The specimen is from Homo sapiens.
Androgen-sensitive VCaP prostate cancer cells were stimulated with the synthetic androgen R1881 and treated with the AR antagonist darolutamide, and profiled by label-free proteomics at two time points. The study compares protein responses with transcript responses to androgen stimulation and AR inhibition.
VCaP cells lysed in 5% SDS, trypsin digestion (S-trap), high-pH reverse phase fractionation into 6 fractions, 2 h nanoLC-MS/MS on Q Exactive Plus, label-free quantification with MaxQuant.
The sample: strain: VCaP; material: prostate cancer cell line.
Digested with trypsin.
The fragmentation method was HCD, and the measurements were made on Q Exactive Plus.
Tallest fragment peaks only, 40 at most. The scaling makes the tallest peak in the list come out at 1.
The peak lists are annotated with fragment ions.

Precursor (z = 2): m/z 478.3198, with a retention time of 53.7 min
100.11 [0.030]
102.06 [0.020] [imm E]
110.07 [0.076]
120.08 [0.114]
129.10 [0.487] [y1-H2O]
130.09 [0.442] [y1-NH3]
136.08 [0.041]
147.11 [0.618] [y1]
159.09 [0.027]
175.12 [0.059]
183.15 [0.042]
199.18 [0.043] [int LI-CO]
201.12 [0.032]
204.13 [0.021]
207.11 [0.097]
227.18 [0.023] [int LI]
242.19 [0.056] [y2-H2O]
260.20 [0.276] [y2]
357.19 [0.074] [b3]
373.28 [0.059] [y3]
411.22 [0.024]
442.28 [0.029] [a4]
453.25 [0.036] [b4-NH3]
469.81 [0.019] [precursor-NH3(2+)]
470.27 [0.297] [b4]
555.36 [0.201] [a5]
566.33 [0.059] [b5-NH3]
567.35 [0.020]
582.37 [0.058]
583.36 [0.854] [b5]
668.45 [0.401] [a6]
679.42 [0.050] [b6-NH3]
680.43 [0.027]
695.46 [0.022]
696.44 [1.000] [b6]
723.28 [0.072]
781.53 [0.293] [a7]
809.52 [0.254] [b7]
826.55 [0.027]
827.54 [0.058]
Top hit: RAELILLK
Est. probability: 99%
Alternatives: none
Modified residues: none | Elemental formula: C44H82N12O11 | Explained intensity: 87% | Bonds covered: 5 of 7 | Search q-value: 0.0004 | Protein: GRIP and coiled-coil domain-containing protein 2 (GCC2, Q8IWJ2) | Species: Homo sapiens | Neutral mass: 954.625 Da | Order taken from the database: R1-E3